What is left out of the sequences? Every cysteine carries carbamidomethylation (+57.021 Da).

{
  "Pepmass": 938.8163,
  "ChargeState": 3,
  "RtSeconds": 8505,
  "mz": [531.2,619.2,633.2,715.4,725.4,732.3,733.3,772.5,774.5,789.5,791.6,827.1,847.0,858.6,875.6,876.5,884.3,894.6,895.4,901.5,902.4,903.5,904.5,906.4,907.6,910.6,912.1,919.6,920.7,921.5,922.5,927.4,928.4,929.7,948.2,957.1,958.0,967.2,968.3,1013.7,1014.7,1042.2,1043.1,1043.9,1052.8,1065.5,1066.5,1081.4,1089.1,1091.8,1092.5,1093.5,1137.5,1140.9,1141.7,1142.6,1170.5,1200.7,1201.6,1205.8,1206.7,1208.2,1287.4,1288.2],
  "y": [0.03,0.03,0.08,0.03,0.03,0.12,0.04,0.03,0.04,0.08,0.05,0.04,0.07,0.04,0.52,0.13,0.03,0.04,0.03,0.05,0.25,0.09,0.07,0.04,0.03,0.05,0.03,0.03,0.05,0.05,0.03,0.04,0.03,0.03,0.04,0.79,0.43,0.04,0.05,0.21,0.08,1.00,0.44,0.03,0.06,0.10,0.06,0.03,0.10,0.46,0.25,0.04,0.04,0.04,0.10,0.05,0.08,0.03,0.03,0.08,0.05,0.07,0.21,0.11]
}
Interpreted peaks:
* 531.2 = y5
* 633.2 = b5
* 732.3 = b6
* 733.3 = b6 isotope
* 774.5 = y7
* 789.5 = b7
* 875.6 = y16++
* 902.4 = b8
* 903.5 = b8 isotope
* 957.1 = y17++
* 1013.7 = y18++
* 1042.2 = y19++
* 1065.5 = b9
* 1066.5 = b9 isotope
* 1091.8 = y20++
* 1287.4 = y23++
Candidates:
1. IQYEVVGIYPAPSFFDVDKDSGVIR (confidence 99%)
PTMs: none
Elemental formula: C131H196N30O39
Calculated mass: 2813.4276 Da
Matched intensity: 55%
Bond coverage: 8 of 24
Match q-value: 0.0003
Protein's organism: Magallana gigas
Order not fixed by the main ion series: I1-Q2, Y3-V5, P10-D18, K19-D20, S21-R25

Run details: Sample from Magallana gigas. The sample: material: gill mitochondria; extract: phosphoprotein-enriched mitochondrial proteins. enzyme=trypsin. The method of fragmentation was CID. MS2 resolution: low (0.5 m/z tolerance).